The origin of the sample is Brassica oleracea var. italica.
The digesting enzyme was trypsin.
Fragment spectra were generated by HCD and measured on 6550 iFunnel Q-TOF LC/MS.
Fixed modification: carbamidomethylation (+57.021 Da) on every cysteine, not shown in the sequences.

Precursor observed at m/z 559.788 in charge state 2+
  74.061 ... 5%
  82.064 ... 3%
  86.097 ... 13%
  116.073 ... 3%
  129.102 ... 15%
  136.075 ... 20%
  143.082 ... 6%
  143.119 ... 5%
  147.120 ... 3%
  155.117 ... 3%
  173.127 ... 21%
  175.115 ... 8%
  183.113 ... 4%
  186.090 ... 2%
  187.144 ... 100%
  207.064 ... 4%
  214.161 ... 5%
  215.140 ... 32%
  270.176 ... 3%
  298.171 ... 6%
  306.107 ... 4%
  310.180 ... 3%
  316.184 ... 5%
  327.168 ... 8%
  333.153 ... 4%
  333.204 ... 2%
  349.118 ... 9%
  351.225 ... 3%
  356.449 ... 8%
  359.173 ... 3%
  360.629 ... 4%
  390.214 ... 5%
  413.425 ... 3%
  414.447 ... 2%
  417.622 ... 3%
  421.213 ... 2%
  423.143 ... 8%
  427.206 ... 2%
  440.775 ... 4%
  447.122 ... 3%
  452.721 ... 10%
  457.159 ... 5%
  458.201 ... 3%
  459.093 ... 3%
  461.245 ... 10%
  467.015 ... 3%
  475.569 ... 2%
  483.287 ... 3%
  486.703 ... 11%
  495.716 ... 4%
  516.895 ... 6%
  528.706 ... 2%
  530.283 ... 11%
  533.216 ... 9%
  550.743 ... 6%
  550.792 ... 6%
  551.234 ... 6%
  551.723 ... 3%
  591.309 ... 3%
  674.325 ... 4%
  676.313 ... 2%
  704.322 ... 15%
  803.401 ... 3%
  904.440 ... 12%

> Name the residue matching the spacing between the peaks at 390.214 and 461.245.
The observed gap, 71.031, agrees with the residue mass of alanine (A), 71.037.

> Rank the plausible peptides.
TITVNEAQSR (confidence 0.95)

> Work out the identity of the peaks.
74.061 (a(1)), 86.097 (immonium L/I), 175.115 (y(1)), 187.144 (a(2)), 215.140 (b(2)), 298.171 (b(3)-H2O), 316.184 (b(3)), 390.214 (y(3)), 452.721 (y(8)^2), 461.245 (y(4)), 550.792 (precursor-H2O^2), 704.322 (y(6)), 803.401 (y(7)), 904.440 (y(8))

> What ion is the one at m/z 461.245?
The ion at m/z 461.245 is y(4), corresponding to the last 4 residues (AQSR), charge 1+.